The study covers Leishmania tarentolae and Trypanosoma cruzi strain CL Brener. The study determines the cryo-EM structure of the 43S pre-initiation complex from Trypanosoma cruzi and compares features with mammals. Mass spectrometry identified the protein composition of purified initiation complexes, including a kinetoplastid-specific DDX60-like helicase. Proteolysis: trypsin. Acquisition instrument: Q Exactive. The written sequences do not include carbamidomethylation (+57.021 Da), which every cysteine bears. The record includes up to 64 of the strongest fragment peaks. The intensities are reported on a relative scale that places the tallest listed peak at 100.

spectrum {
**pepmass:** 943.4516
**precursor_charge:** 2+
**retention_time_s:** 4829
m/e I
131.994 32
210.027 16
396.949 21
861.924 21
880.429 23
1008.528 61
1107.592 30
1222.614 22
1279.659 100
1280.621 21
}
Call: YSDQLGDVKMESTAVSR (confidence 90%)
Mods: none | Chemical formula: C78H128N22O30S | Theoretical neutral mass: 1884.8887 Da | Explained intensity: 74% | Cleavages seen: 6 of 16 | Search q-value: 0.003 | Residues whose order the peaks leave open: S2-L5, M10-R17
Interpreted peaks:
y16(2+) 861.924
y8 880.429
y9 1008.528
y10 1107.592
y11 1222.614
y12 1279.659